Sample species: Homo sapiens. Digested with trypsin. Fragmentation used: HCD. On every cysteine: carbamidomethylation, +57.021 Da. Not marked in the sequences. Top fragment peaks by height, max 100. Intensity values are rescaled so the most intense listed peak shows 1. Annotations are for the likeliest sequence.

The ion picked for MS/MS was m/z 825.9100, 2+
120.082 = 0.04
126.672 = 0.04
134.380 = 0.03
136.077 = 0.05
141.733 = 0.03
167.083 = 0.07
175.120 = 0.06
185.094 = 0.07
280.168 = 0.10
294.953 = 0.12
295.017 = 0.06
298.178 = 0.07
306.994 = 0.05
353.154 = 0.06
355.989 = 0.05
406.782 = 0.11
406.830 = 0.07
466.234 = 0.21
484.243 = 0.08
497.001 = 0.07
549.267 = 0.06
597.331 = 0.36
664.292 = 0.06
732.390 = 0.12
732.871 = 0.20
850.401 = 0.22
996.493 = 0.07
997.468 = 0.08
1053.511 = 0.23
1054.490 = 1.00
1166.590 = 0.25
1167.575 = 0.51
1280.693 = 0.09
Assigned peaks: 175.120 (y1); 549.267 (y5); 664.292 (y6); 850.401 (y8); 997.468 (y9); 1054.490 (y10); 1167.575 (y11); 732.871 (y14²⁺); 484.243 (b5); 597.331 (b6); 353.154 (b4-H2O); 466.234 (b5-H2O); 167.083 (PS-H2O internal); 185.094 (PS internal); 280.168 (PSL-H2O internal); 298.178 (PSL internal); 120.082 (F immonium)
Peptide call: ADPSLLGFSVN[+0.9840]ASSER [almost certain]
PTMs: deamidation on N11
Precursor mass error: +9.5 ppm
Share of listed intensity explained: 69%
Protein match: GRB10-interacting GYF protein 2 (GIGYF2, Q6Y7W6)
Protein's organism: Homo sapiens